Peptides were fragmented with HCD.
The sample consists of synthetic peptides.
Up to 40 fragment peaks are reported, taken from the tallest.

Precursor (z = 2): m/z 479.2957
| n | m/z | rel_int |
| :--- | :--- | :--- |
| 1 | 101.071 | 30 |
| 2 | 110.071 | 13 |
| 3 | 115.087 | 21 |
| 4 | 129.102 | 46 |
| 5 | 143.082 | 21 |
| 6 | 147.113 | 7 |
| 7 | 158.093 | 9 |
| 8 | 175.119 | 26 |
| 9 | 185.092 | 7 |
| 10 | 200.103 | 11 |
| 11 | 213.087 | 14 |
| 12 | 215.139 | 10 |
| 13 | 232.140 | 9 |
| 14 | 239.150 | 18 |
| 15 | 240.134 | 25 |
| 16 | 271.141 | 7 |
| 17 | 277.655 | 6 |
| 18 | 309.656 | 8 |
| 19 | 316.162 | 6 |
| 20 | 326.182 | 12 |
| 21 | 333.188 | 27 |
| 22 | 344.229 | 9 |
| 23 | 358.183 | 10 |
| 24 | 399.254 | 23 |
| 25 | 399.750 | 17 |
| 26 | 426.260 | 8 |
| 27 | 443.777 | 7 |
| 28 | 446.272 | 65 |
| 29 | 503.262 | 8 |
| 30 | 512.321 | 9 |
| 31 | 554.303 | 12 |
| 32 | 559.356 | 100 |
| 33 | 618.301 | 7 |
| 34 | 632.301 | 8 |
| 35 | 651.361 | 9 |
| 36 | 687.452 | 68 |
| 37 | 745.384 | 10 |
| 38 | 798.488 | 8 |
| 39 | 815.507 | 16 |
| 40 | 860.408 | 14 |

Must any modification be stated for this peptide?
No, none to report.

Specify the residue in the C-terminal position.
Arginine, i.e. R.

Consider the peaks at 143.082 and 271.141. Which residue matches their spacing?
The gap amounts to 128.059; the matching residue is glutamine (Q) at residue mass 128.059.

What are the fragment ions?
101.07 -> immonium Q | 115.09 -> a2+ | 143.08 -> b2+ | 158.09 -> y1-NH3+ | 175.12 -> y1+ | 200.10 -> internal AQ | 215.14 -> internal LT | 232.14 -> y2+ | 271.14 -> b3+ | 316.16 -> y3-NH3+ | 333.19 -> y3+ | 344.23 -> y6++ | 399.25 -> y7-H2O++ | 399.75 -> y7-NH3++ | 443.78 -> y8++ | 446.27 -> y4+ | 512.32 -> b5+ | 559.36 -> y5+ | 687.45 -> y6+ | 798.49 -> y7-NH3+ | 815.51 -> y7+

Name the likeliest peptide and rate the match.
AAQKLLTGR, 0.99